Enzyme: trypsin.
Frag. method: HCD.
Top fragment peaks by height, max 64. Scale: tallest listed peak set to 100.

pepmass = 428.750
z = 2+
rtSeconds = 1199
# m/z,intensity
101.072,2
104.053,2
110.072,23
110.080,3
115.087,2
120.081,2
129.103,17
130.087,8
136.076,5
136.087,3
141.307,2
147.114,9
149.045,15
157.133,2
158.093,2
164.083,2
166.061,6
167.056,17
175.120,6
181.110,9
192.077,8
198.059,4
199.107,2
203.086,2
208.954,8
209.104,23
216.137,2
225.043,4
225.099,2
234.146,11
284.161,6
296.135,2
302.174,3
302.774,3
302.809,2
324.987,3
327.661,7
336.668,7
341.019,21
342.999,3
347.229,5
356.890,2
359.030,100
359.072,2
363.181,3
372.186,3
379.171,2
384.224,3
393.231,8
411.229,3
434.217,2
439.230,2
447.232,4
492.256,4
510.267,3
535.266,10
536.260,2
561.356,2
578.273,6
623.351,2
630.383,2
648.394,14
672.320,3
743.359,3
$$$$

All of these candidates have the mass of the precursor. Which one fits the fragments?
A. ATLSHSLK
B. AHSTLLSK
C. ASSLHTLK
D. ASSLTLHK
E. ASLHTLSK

The answer is B, AHSTLLSK. Ion types: b and y; matched: 4 for A, 10 for B, 2 for C, 2 for D and 6 for E.

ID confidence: 99%
Interpreted peaks: {"imm. H": 110.072, "y1-H2O": 129.103, "y1-NH3": 130.087, "y1": 147.114, "a2": 181.110, "b2": 209.104, "y2-H2O": 216.137, "y2": 234.146, "int(STL-H2O)": 284.161, "b3": 296.135, "int(STL)": 302.174, "y3": 347.229, "b4-H2O": 379.171, "y7-H2O(2+)": 384.224, "y7(2+)": 393.231, "int(HSTL)": 439.230, "b5-H2O": 492.256, "b5": 510.267, "y5": 561.356, "b6": 623.351, "y6-H2O": 630.383, "y6": 648.394}